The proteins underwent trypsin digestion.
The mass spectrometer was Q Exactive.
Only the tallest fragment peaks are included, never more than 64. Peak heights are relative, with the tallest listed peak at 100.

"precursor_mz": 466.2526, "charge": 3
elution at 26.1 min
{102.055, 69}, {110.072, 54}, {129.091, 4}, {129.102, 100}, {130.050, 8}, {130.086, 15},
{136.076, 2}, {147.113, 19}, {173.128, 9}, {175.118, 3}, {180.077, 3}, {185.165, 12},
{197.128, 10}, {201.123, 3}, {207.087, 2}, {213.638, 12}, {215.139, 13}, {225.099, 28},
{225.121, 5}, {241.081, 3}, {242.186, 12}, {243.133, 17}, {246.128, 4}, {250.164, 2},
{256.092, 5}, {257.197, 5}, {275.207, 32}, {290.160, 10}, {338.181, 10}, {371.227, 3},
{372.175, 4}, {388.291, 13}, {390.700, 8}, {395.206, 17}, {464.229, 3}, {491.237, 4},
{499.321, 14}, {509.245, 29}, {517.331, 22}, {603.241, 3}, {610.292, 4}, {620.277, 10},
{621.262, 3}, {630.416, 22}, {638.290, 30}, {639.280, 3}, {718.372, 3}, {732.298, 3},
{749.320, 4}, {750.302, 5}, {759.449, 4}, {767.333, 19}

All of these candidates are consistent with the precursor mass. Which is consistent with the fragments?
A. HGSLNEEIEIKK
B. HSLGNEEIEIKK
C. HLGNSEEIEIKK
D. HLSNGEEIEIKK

The answer is B, HSLGNEEIEIKK.

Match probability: 99%
Peaks accounted for: 102.055 is Imm-E, 110.072 is Imm-H, 129.102 is y1-H2O, 130.086 is y1-NH3, 147.113 is y1, 173.128 is int SL-CO, 201.123 is int SL, 207.087 is b2-H2O, 215.139 is int EI-CO, 225.099 is b2, 225.121 is int EI-H2O, 242.186 is int IK, 243.133 is int EI, 250.164 is y4-H2O²⁺, 257.197 is y2-H2O, 275.207 is y2, 338.181 is b3, 371.227 is y6-H2O²⁺, 372.175 is int EEI, 388.291 is y3, 395.206 is b4, 491.237 is b5-H2O, 499.321 is y4-H2O, 509.245 is b5, 517.331 is y4, 610.292 is a6, 620.277 is b6-H2O, 621.262 is b6-NH3, 630.416 is y5, 638.290 is b6, 749.320 is b7-H2O, 750.302 is b7-NH3, 759.449 is y6, 767.333 is b7